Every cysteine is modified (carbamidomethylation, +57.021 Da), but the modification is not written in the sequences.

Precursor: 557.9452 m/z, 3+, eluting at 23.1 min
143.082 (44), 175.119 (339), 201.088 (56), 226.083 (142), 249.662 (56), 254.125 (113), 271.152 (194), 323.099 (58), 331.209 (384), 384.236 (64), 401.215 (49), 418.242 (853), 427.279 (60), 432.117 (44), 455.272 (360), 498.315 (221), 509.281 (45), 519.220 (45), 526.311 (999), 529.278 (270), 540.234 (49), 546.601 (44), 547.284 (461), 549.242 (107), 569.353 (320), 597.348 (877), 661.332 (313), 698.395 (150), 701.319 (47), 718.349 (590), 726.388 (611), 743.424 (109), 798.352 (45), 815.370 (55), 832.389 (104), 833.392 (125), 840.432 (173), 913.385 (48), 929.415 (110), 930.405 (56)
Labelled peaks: y1 +R at 175.12; y3 +GV at 331.21; y4 +S at 418.24; y5 +E at 547.28; y6 +N at 661.33; y7 +G at 718.35; y8 +N at 832.39; b2 +NR at 271.15; b3 +I at 384.24; b4 +A at 455.27; b5 +A at 526.31; b6 +A at 597.35; b7 +E at 726.39; b8 +N at 840.43; y4-NH3 at 401.22; y5-H2O at 529.28; y7-NH3 at 701.32; y8-NH3 at 815.37; y9-NH3 at 929.42; b2-NH3 at 254.13; b5-NH3 at 509.28; a4 at 427.28; a5 at 498.32; a6 at 569.35; a7 at 698.40; AA internal at 143.08; AE internal at 201.09
Sequence: NRIAAAENNGNESGVR (0.99)
Modified residues: none
Elemental formula: C65H110N26O26
Calculated mass: 1670.8085 Da
Bonds covered: 13 of 15
Species: Homo sapiens
Observed mass: 1670.814 Da

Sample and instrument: Organism(s): Homo sapiens. Protease for the digest: trypsin. Peptides were fragmented with HCD.